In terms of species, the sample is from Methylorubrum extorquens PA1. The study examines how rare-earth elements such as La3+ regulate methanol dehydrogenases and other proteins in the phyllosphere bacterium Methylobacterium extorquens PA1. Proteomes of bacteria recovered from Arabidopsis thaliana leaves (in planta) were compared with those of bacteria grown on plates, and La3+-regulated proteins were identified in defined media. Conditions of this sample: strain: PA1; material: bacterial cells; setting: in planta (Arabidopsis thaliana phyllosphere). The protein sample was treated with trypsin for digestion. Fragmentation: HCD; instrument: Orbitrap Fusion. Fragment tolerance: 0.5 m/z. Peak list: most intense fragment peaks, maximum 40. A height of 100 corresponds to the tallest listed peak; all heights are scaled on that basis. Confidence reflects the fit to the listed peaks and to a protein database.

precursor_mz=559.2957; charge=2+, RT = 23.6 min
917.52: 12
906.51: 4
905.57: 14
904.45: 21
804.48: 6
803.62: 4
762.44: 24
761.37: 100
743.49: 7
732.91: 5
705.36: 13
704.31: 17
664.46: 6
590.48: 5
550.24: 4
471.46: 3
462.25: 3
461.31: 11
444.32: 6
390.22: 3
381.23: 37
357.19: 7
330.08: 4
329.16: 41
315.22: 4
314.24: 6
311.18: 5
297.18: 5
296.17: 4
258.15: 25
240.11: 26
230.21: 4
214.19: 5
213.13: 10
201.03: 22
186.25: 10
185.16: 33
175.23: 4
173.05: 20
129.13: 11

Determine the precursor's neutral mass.
In daltons, 1116.577, from (m/z − 1.00728) × 2.

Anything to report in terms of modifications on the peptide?
None to report.

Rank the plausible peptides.
VTGVPTSEATR
Match probability: 0.99

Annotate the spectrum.
ion	m/z
a2+	173.05
y1+	175.23
b2+	201.03
a3+	230.21
b3-H2O+	240.11
b3+	258.15
y3-H2O+ or a4+	329.16
b4+	357.19
y7++	381.23
y6+	664.46
y7+	761.37
y7+ isotope	762.44
y9+	917.52

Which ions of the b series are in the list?
b2, b3 and b4.